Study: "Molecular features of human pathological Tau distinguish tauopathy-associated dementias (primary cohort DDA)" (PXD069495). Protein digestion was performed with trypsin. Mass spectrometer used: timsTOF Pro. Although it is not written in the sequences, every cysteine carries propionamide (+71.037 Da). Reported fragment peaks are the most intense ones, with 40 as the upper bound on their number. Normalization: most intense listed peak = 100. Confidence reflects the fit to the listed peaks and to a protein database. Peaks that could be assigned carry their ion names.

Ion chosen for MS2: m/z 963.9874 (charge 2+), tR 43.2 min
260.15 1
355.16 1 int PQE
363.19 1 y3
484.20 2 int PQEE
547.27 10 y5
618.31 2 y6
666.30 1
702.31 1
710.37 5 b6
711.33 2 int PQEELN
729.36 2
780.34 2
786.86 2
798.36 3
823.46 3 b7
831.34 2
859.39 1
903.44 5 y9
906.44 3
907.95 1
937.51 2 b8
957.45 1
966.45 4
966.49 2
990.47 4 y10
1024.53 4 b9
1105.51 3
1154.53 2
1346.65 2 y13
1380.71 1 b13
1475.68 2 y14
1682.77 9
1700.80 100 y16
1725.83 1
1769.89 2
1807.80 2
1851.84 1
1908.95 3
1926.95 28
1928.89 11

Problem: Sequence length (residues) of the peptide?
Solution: 18 residues.

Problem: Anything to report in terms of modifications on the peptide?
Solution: No modifications to list.

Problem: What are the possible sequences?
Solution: IIPQEELNSPTSAPSSEK (0.99)

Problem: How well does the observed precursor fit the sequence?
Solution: From the calculated m/z, 963.9864, an error of +1.1 ppm follows.

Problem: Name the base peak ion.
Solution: The peak at m/z 1700.80 is assigned to y16, which represents the last 16 residues (PQEELNSPTSAPSSEK), charge 1+.

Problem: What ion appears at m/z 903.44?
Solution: The signal at m/z 903.44 corresponds to y9, namely the last 9 residues (PTSAPSSEK), charge 1+.

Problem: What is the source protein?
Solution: Membrane-associated guanylate kinase, WW and PDZ domain-containing protein 2 (MAGI2, Q86UL8), residues 1006 to 1023.